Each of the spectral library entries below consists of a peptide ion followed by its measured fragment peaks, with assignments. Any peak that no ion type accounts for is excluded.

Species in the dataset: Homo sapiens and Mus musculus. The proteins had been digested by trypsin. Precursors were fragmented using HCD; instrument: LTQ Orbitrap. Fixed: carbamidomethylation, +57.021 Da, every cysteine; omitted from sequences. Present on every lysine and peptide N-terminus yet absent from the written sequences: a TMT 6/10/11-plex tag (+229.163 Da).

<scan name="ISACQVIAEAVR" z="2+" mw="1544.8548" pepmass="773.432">
<data>
  <ion mz="133.04" intensity="6.63" ann="C(cam) immonium"/>
  <ion mz="158.09" intensity="6.48" ann="y1-NH3"/>
  <ion mz="175.12" intensity="37.92" ann="y1"/>
  <ion mz="201.09" intensity="6.29" ann="AE internal"/>
  <ion mz="230.17" intensity="100.00" ann="cleaved tag"/>
  <ion mz="289.10" intensity="10.71" ann="CQ internal"/>
  <ion mz="315.26" intensity="20.78" ann="a1"/>
  <ion mz="343.25" intensity="17.81" ann="b1"/>
  <ion mz="345.22" intensity="21.11" ann="y3"/>
  <ion mz="430.29" intensity="13.34" ann="b2"/>
  <ion mz="447.16" intensity="6.61" ann="SACQ internal"/>
  <ion mz="501.32" intensity="12.41" ann="b3"/>
  <ion mz="658.39" intensity="6.45" ann="y6"/>
  <ion mz="661.35" intensity="14.45" ann="b4"/>
  <ion mz="761.42" intensity="7.49" ann="a5"/>
  <ion mz="789.41" intensity="40.45" ann="b5"/>
  <ion mz="860.48" intensity="7.49" ann="a6"/>
  <ion mz="885.51" intensity="6.81" ann="y8"/>
  <ion mz="888.48" intensity="33.76" ann="b6"/>
  <ion mz="1001.56" intensity="10.02" ann="b7"/>
  <ion mz="1045.54" intensity="9.38" ann="y9"/>
  <ion mz="1072.60" intensity="6.62" ann="b8"/>
  <ion mz="1116.58" intensity="9.04" ann="y10"/>
  <ion mz="1201.64" intensity="6.43" ann="b9"/>
  <ion mz="1203.61" intensity="45.70" ann="y11"/>
</data>
</scan>
How sure: very strong